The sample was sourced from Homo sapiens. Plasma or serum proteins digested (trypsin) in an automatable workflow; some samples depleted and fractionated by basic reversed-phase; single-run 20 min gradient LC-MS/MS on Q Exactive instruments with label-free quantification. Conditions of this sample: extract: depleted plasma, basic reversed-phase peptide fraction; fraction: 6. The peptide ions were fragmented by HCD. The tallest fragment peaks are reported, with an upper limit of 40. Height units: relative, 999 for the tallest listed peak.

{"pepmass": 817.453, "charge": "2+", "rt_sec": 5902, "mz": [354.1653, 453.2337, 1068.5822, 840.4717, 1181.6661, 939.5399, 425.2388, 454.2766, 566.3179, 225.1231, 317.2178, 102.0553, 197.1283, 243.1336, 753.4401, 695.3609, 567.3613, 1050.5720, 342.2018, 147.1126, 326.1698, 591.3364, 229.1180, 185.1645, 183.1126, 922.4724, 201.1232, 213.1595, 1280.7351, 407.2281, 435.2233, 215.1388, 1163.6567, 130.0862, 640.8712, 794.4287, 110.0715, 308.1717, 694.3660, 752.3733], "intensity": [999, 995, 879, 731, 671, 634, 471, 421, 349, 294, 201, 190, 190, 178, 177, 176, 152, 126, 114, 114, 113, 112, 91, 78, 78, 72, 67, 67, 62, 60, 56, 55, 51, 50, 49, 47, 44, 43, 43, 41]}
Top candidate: (pyro)-QLEVLEVSWLHGLK
How sure: 0.99
Lower-ranked matches: none close
Calculated mass: 1632.8875 Da
Matched intensity: 97%
Neutral mass: 1632.891 Da
Fragment ions: {"imm E": 102.06, "imm H": 110.07, "y1-NH3": 130.09, "y1": 147.11, "int VL-CO": 185.16, "a2": 197.13, "int EV-CO": 201.12, "int VL": 213.16, "int LE-CO": 215.14, "b2": 225.12, "int EV": 229.12, "int LE": 243.13, "int LHG": 308.17, "y3": 317.22, "a3": 326.17, "int LEV": 342.20, "b3": 354.17, "a4": 425.24, "b4-H2O": 435.22, "b4": 453.23, "y4": 454.28, "b5": 566.32, "y5": 567.36, "y10^2+": 591.34, "y11^2+": 640.87, "b6": 695.36, "y6": 753.44, "b7": 794.43, "y7": 840.47, "y8": 939.54, "y9-H2O": 1050.57, "y9": 1068.58, "y10-H2O": 1163.66, "y10": 1181.67, "y11": 1280.74}